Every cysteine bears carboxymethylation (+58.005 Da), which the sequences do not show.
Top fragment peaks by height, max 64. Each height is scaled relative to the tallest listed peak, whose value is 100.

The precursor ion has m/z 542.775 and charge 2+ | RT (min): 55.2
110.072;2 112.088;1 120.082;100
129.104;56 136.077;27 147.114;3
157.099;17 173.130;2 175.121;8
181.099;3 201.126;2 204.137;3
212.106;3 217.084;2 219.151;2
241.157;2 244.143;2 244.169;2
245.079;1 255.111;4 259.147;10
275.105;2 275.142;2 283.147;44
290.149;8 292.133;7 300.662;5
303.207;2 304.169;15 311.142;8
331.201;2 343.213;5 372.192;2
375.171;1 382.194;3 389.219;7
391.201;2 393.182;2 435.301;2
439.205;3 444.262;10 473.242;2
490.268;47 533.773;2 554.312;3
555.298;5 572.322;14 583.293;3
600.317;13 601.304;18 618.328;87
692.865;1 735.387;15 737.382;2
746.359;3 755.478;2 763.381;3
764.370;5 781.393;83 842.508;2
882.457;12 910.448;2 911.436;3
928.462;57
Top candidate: GVFYQTVS(+27.99)R (confidence 90%)
Modifications: formylation on S8
Chemical formula: C49H73N13O15
Calculated monoisotopic mass: 1083.5349 Da
Share of listed intensity explained: 84%
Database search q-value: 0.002
Neutral mass: 1083.535 Da
Residues whose order the peaks leave open: G1-V2
Ions assigned:
  175.121 y1
  290.149 y2
  389.219 y3
  490.268 y4
  618.328 y5
  781.393 y6
  391.201 y6++
  928.462 y7
  157.099 b2
  304.169 b3
  910.448 b8
  372.192 y3-NH3
  473.242 y4-NH3
  600.317 y5-H2O
  601.304 y5-NH3
  300.662 y5-H2O++
  763.381 y6-H2O
  764.370 y6-NH3
  382.194 y6-H2O++
  911.436 y7-NH3
  129.104 a2
  533.773 precursor-H2O++
  173.130 int. TV-CO
  201.126 int. TV
  283.147 int. FY-CO
  292.133 int. YQ
  311.142 int. FY
  375.171 int. YQT-H2O
  393.182 int. YQT
  439.205 int. FYQ
  112.088 R-NH3 immonium
  120.082 F immonium
  136.077 Y immonium

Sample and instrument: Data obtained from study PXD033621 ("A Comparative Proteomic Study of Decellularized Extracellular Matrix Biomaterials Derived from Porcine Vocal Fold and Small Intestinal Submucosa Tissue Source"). The sample was prepared from Sus scrofa. Sample conditions: material: small intestinal submucosa; treatment: decellularized (commercial). enzyme=trypsin. Measurements were performed with Orbitrap Fusion as the instrument.